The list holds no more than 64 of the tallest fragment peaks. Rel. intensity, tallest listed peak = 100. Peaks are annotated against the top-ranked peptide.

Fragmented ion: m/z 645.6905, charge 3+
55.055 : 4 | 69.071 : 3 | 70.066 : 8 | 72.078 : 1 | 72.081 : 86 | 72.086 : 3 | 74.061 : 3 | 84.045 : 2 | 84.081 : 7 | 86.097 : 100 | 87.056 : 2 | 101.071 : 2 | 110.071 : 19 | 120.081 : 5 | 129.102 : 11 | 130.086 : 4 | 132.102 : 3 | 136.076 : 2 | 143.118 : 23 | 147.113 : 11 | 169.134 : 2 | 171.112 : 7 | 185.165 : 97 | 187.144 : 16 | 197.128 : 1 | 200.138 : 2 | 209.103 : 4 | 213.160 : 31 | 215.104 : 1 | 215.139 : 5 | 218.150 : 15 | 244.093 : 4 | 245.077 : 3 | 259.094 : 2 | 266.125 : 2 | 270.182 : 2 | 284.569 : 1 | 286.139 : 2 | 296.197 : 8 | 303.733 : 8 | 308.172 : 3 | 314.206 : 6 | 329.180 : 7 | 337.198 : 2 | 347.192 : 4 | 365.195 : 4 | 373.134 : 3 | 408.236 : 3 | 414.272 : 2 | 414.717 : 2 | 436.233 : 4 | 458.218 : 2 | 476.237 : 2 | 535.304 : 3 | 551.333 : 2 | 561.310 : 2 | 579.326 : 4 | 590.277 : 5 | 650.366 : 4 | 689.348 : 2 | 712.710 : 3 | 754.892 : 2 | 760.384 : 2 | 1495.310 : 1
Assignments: y(1) +K = 147.113, y(1) 2+ = 74.061, y(2) +A = 218.150, y(3) +E = 347.192, y(4) +E = 476.237, y(5) +N = 590.277, y(6) +V = 689.348, y(7) +A = 760.384, y(15) 2+ = 754.892, b(2) +VI = 213.160, b(3) +T = 314.206, y(1)-H2O = 129.102, y(1)-NH3 = 130.086, y(2)-H2O = 200.138, y(3)-H2O = 329.180, y(4)-H2O = 458.218, b(3)-H2O = 296.197, a(2) = 185.165, int IG-CO = 143.118, int IG = 171.112, int IT-CO = 187.144, int IT-H2O = 197.128, int HA = 209.103, int VD = 215.104, int IT = 215.139, int NE = 244.093, int EE = 259.094, int AVV = 270.182, int VDA = 286.139, int GLH = 308.172, int GGLH = 365.195, int NEE = 373.134, Imm-V = 72.081, Imm-E-H2O = 84.045, Imm-K-NH3 = 84.081, Imm-L/I = 86.097, Imm-N = 87.056, Imm-H = 110.071
Best candidate: VITIGGLHAVVDAVNEEAK, 99%
PTMs: none; Elemental formula: C85H143N23O28; Theoretical neutral mass: 1934.0473 Da; Precursor error: +1.2 ppm; Intensity explained: 86%; Bonds covered: 10 of 18; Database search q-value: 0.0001; Order taken from the database: V1-I2, G5-D12

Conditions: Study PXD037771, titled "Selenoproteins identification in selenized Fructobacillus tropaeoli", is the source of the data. The sample analysed here came from Fructobacillus tropaeoli. Sample conditions: strain: CRL 2034; material: cell-free extract; medium: MRSf; time: 24 h growth; extract: size-exclusion chromatography selenium peak fraction, trypsin digest. For digestion, trypsin was used. Fragmentation: HCD; instrument: Q Exactive HF.